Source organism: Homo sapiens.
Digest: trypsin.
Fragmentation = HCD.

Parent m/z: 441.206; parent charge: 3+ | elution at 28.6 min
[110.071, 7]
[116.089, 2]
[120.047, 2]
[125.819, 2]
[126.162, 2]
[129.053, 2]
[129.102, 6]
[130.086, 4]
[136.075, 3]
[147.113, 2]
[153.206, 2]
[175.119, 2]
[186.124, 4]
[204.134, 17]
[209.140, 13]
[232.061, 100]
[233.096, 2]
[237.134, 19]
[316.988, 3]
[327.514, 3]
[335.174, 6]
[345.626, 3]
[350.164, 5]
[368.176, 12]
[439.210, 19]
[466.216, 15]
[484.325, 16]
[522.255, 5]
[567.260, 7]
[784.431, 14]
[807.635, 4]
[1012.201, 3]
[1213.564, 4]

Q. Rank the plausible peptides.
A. HVMATNTTMMGK [99%]

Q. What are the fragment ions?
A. imm H 110.07; y1-H2O 129.10; y1-NH3 130.09; y1 147.11; y2-H2O 186.12; y2 204.13; a2 209.14; int(TM) 233.10; b2 237.13; y3 335.17; b3-H2O 350.16; b3 368.18; b4 439.21; y4 466.22; b5-H2O 522.26; y5 567.26

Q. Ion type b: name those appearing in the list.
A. b2, b3 and b4.

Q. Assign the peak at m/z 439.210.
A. The identity of the m/z 439.210 peak is b4: the first 4 residues (HVMA), charge 1+.